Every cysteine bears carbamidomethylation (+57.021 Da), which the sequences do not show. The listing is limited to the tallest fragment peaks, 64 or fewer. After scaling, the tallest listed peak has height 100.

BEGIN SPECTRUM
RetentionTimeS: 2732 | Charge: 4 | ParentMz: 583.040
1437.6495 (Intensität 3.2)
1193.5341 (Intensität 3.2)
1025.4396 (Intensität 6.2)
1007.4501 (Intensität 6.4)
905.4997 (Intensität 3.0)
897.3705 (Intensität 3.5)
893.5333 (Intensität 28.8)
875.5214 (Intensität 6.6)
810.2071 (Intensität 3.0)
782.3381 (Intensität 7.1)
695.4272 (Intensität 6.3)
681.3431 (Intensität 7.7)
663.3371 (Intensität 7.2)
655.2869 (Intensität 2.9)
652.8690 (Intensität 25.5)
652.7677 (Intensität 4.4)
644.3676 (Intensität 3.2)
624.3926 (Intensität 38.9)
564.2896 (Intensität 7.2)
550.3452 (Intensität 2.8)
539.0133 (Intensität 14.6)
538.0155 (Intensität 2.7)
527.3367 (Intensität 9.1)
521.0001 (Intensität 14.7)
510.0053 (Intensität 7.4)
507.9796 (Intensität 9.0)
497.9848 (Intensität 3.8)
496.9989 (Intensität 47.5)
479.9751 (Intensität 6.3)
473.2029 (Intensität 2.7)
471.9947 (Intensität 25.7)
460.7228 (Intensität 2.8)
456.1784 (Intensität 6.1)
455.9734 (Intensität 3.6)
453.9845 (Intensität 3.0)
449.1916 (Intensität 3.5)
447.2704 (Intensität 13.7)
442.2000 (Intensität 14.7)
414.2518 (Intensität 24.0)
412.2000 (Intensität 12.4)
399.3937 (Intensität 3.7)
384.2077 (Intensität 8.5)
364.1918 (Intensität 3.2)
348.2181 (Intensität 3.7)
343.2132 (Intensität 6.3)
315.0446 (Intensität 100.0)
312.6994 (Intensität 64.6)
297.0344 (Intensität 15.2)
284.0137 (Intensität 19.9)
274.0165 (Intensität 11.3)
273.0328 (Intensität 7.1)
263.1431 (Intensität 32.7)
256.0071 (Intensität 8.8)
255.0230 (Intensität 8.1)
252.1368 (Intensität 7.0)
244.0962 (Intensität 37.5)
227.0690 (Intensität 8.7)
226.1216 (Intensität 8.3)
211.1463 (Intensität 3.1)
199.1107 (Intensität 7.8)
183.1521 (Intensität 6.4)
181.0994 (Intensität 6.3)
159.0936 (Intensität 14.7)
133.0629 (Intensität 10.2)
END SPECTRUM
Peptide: DQPTPGDGEQPGAWPTAPLAAPR (prob. 90%)
Chemical formula: C102H153N29O34 | Theoretical neutral mass: 2328.1135 Da | Explained intensity: 41% | Bonds covered: 10 of 22 | Protein match: Serine/threonine-protein phosphatase 2A regulatory subunit B'' subunit beta (PPP2R3B, Q9Y5P8) | Protein positions: 45-67 | Neutral mass: 2328.131 Da | Residues the ladder does not order: D1-Q2, P3-T4, P5-E9, P11-W14, P15-T16, A21-R23
Explained peaks: [(343.2132, "y3+ +APR"), (414.2518, "y4+ +A"), (527.3367, "y5+ +L"), (624.3926, "y6+ +P"), (312.6994, "y6++"), (695.4272, "y7+ +A"), (348.2181, "y7++"), (893.5333, "y9+ +PT"), (447.2704, "y9++"), (652.8690, "y13++"), (244.0962, "b2+ +DQ"), (442.2000, "b4+ +PT"), (897.3705, "b9+"), (1025.4396, "b10+ +Q"), (875.5214, "y9-H2O+"), (227.0690, "b2-NH3+"), (226.1216, "internal-PGA"), (456.1784, "internal-PGDGE"), (159.0936, "immonium W")]

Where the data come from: The sample was taken from Homo sapiens. Proteolysis was carried out with trypsin. Fragment ions were generated by HCD.